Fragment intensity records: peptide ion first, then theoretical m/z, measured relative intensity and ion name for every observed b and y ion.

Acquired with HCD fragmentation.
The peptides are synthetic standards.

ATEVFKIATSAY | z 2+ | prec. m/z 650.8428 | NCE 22
173.092 28 b2
182.081 100 y1
253.118 49 y2
302.135 38 b3
340.150 20 y3
401.203 41 b4
430.747 2 b8(2+)
441.198 29 y4
481.271 3 b9(2+)
512.235 10 y5
524.787 14 b10(2+)
548.271 22 b5
560.306 16 b11(2+)
564.800 8 y10(2+)
615.324 5 y11(2+)
625.319 8 y6
676.366 5 b6
753.414 27 y7
789.451 18 b7
860.488 35 b8
900.483 73 y8
961.535 20 b9
999.551 30 y9
1048.567 23 b10
1119.604 37 b11
1128.594 23 y10

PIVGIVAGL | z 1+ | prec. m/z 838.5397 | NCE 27
132.102 3 y1
211.144 10 b2
260.160 5 y3
310.213 21 b3
359.229 3 y4
367.234 32 b4
472.313 3 y5
480.318 88 b5
529.334 10 y6
579.386 100 b6
628.403 16 y7
650.424 90 b7
707.445 40 b8

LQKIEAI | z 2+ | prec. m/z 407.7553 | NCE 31
132.102 100 y1
203.139 34 y2
242.150 51 b2
306.689 2 b5(2+)
332.182 8 y3
342.208 6 b6(2+)
370.245 51 b3
445.266 4 y4
483.329 20 b4
573.361 70 y5
612.372 19 b5
683.409 51 b6
701.419 32 y6

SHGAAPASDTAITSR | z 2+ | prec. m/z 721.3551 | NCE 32
175.119 5 y1
225.098 73 b2
262.151 4 y2
282.120 27 b3
353.157 30 b4
424.194 35 b5
648.367 17 y6
677.839 9 y14(2+)
850.427 4 y8
921.464 6 y9
1018.516 100 y10
1089.553 28 y11
1160.591 11 y12
1217.612 66 y13

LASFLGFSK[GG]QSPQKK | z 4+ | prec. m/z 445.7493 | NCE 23
147.113 1 y1
185.128 11 b2
272.160 2 b3
348.865 2 y8(3+)
397.888 5 y9(3+)
416.895 6 y10(3+)
419.229 9 b4
454.589 4 y11(3+)
479.277 4 y7(2+)
500.319 3 y4
503.612 6 y12(3+)
522.793 24 y8(2+)
532.623 16 y13(3+)
533.290 6 b9(2+)
556.302 10 y14(3+)
587.351 2 y5
589.334 3 b6
596.328 19 y9(2+)
597.319 3 b10(2+)
624.838 100 y10(2+)
681.380 52 y11(2+)
715.410 1 y6
754.915 13 y12(2+)
798.431 4 y13(2+)

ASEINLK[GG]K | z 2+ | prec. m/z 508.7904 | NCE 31
147.113 15 y1
159.076 31 b2
288.119 27 b3
308.692 2 y4(2+)
365.235 6 y5(2+)
389.251 42 y2
401.203 4 b4
473.272 9 y7(2+)
502.335 30 y3
515.246 2 b5
616.378 100 y4
628.330 3 b6
729.462 77 y5
858.504 40 y6
870.468 2 b7
945.536 14 y7

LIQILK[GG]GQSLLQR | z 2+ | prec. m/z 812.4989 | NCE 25
175.119 14 y1
227.175 8 b2
303.178 16 y2
355.234 50 b3
416.262 17 y3
468.318 38 b4
529.346 8 y4
578.844 6 y9(2+)
581.402 16 b5
616.378 19 y5
635.385 7 y10(2+)
699.415 42 y11(2+)
744.436 10 y6
801.458 100 y7
823.540 35 b6
880.561 4 b7
1008.620 8 b8
1043.596 56 y8
1095.652 4 b9
1156.680 44 y9
1208.736 8 b10
1269.764 30 y10
1321.820 6 b11
1397.822 8 y11
1449.879 5 b12

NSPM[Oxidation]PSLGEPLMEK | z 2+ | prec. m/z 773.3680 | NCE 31
147.113 7 y1
202.082 4 b2
276.155 6 y2
299.135 5 b3
407.196 8 y3
446.170 2 b4
520.280 2 y4
550.786 8 y10(2+)
617.333 33 y5
624.304 6 y11(2+)
672.831 29 y12(2+)
716.347 2 y13(2+)
803.397 16 y7
916.481 7 y8
1003.513 7 y9
1100.566 100 y10
1247.601 2 y11
1344.654 6 y12

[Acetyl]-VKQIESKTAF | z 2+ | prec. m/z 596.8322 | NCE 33
166.086 59 y1
237.123 33 y2
270.181 29 b2
338.171 11 y3
398.240 54 b3
466.266 21 y4
478.774 16 b8(2+)
511.324 25 b4
514.293 20 b9(2+)
526.293 100 y9(2+)
553.298 47 y5
640.366 12 b5
682.341 46 y6
727.398 8 b6
795.425 55 y7
855.493 13 b7
923.483 24 y8
956.541 6 b8
1051.578 7 y9